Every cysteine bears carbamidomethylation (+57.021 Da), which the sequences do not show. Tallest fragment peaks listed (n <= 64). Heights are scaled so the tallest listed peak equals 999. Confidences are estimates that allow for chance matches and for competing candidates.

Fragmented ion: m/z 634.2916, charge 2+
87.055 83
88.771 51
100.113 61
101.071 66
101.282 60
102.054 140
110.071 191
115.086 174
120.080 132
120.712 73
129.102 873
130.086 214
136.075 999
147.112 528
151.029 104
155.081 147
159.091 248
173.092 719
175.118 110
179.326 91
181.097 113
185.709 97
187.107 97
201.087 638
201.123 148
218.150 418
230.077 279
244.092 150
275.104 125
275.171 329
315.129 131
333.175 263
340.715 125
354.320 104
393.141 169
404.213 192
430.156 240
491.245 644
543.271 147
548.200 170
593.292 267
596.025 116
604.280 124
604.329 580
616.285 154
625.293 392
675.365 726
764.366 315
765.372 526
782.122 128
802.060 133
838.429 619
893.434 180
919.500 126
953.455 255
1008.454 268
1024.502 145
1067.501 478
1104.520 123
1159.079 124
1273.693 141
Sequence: AENDYALSADAK [near certain, 99%]
Molecular formula: C53H82N14O22
Intensity explained: 63%
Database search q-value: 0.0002
Peptide ends: one end was not made by the enzyme
Peak labels: 147.112 [y1], 218.150 [y2], 333.175 [y3], 404.213 [y4], 491.245 [y5], 604.329 [y6], 675.365 [y7], 838.429 [y8], 953.455 [y9], 1067.501 [y10], 201.087 [b2], 315.129 [b3], 430.156 [b4], 129.102 [y1-H2O], 130.086 [y1-NH3], 201.123 [y2-NH3], 173.092 [a2], 625.293 [precursor-H2O²⁺], 230.077 [int. ND], 244.092 [int. EN], 393.141 [int. NDY], 87.055 [imm. N], 102.054 [imm. E], 136.075 [imm. Y]

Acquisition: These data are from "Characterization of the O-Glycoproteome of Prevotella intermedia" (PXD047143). Sample species: Prevotella intermedia ATCC 25611 = DSM 20706. Sample details: strain: ATCC 25611. Proteolytic enzyme: trypsin. The mass spectrometer was Orbitrap Fusion Lumos.